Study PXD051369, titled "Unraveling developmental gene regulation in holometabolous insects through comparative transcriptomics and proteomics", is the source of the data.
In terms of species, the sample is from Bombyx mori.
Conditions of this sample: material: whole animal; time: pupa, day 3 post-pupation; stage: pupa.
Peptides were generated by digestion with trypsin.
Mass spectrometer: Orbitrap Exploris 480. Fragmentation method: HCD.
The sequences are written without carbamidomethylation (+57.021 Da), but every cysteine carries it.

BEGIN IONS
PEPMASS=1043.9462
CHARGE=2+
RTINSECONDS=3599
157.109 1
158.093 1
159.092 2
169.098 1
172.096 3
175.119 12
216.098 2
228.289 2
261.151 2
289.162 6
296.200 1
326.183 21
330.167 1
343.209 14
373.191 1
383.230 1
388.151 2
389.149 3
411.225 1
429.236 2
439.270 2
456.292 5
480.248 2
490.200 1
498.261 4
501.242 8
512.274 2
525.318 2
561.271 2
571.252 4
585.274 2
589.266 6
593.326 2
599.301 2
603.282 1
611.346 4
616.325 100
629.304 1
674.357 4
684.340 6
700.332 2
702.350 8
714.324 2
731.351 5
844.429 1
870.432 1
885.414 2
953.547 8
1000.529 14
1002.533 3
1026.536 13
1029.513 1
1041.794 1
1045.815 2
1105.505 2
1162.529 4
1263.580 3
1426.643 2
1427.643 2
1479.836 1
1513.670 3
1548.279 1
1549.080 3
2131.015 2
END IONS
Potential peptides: {"NTGDWSYTGGYGQAQPDNR": 0.99}
PTMs: none
Formula: C88H123N27O33
Theoretical neutral mass: 2085.8777 Da
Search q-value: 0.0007
Species: Bombyx mori
Neutral mass: 2085.878 Da
Fragment matches: y1-H2O 157.109, y1-NH3 158.093, imm(W) 159.092, y1 175.119, b2 216.098, y2 289.162, b4 388.151, y4 501.242, y5 629.304, y6 700.332, y8 885.414, y10 1105.505, y11 1162.529, y12 1263.580, y13 1426.643, y13 isotope 1427.643, y14 1513.670